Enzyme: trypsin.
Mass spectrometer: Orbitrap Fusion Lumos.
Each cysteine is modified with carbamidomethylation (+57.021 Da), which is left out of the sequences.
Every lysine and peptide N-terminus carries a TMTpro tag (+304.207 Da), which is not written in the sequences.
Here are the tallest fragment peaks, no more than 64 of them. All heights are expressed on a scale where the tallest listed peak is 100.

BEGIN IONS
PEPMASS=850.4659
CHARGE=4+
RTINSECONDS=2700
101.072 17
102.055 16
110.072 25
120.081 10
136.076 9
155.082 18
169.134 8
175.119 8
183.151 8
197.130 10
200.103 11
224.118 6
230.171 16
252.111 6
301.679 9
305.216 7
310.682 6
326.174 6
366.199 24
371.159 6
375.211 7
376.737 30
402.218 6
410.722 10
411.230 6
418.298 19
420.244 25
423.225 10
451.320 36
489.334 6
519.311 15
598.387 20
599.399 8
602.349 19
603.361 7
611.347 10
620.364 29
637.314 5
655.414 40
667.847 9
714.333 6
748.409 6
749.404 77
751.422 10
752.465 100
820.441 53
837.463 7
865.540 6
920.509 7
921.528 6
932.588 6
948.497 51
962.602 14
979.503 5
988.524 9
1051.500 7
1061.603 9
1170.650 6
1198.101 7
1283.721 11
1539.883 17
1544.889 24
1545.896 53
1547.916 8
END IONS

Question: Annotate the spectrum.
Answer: y4 752.465; b4 749.404; b5 820.441; b6 948.497; y3 655.414; y1 451.320; y4 2+ 376.737; b3 620.364; imm(H) 110.072; b1 420.244; y2 598.387; b3-H2O 602.349; int. PG 155.082; imm(Q) 101.072; imm(E) 102.055; b2 519.311; y6 962.602; int. AQ 200.103; imm(F) 120.081; int. PVEP 423.225; int. PV 197.130; imm(Y) 136.076; int. PV-CO 169.134; a6 920.509; whole tag 305.216; int. PVE 326.174; int. HN 252.111; y5 865.540; b15-NH3 2+ 979.503

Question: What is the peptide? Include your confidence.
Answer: DVTEAQIGDTLYLHNHPVEPLPGFK
Confidence: high, 99%